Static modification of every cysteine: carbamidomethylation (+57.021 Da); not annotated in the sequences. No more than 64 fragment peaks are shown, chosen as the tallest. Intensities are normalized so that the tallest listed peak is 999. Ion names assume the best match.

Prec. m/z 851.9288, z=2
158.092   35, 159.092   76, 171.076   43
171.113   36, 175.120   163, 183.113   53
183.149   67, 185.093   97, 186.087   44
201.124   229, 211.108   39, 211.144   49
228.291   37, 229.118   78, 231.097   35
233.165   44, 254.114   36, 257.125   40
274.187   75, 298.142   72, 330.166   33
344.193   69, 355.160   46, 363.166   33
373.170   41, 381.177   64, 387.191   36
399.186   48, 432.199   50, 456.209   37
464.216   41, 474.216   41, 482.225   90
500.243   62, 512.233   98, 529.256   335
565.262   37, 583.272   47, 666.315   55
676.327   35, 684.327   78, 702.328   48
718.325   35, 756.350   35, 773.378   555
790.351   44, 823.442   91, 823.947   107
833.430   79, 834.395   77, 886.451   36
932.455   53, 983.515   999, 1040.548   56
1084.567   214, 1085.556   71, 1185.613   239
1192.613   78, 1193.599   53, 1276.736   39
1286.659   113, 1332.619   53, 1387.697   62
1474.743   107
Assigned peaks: 175.120 (y1), 432.199 (y3), 529.256 (y4), 676.327 (y5), 773.378 (y6), 886.451 (y7), 983.515 (y8), 1084.567 (y9), 1185.613 (y10), 1286.659 (y11), 1387.697 (y12), 1474.743 (y13), 229.118 (b2), 158.092 (y1-NH3), 512.233 (y4-NH3), 756.350 (y6-NH3), 211.108 (b2-H2O), 298.142 (b3-H2O), 399.186 (b4-H2O), 500.243 (b5-H2O), 702.328 (b7-H2O), 201.124 (a2), 183.149 (int. PI-CO), 211.144 (int. PI)
Rank 1: EVSTTTTPIPFPPCR
Assignment confidence: confident
Modified residues: only the fixed ones
Calculated monoisotopic mass: 1701.8396 Da
Mass error: +2.0 ppm
Intensity explained: 63%
Bonds covered: 12 of 14
Protein match: Uncharacterized protein (101735573, A0A8R1WKW4)
Neutral mass: 1701.843 Da
Order taken from the database: E1-V2, P13-C14

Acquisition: The material is from Bombyx mori. Enzymatic digestion was performed using trypsin. Instrument: Orbitrap Exploris 480 (fragmentation by HCD).